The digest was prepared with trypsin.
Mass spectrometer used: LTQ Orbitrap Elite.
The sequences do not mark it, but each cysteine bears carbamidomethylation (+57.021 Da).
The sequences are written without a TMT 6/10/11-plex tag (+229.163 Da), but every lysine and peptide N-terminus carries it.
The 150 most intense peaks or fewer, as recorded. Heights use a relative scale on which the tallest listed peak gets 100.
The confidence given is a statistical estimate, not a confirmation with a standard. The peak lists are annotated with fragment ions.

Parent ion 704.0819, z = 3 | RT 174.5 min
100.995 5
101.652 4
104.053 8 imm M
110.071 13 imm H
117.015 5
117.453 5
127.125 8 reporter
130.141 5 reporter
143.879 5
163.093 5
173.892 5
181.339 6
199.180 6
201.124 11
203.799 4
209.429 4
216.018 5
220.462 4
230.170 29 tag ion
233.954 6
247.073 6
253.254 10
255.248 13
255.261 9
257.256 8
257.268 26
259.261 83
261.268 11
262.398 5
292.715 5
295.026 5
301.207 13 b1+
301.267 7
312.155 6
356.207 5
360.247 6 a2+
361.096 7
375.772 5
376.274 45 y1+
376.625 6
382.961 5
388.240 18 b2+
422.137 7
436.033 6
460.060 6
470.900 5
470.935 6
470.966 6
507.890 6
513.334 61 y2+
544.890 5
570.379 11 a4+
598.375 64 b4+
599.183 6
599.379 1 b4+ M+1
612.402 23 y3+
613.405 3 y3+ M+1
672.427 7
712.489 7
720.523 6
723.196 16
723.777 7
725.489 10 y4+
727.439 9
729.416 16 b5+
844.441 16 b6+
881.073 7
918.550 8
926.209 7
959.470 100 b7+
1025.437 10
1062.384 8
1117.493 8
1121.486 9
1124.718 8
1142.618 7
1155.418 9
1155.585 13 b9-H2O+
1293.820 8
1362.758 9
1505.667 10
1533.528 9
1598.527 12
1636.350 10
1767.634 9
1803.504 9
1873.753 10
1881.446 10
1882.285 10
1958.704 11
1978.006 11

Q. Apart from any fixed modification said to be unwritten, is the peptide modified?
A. None.

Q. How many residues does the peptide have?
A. It contains 15 residues.

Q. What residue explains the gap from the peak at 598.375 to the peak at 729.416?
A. The spacing of 131.041 matches methionine (M), whose residue mass is 131.040.

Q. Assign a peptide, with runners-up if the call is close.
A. ASPIMDDITVLLVHK [firm, 99%]

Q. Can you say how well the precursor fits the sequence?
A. The expected m/z is 704.0831, making the error -1.6 ppm.

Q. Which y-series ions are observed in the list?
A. y1, y2, y3 and y4.

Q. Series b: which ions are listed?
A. b1, b2, b4, b5, b6 and b7.

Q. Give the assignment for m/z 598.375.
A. Peak at m/z 598.375, assigned b4+: the first 4 residues (ASPI), charge 1+.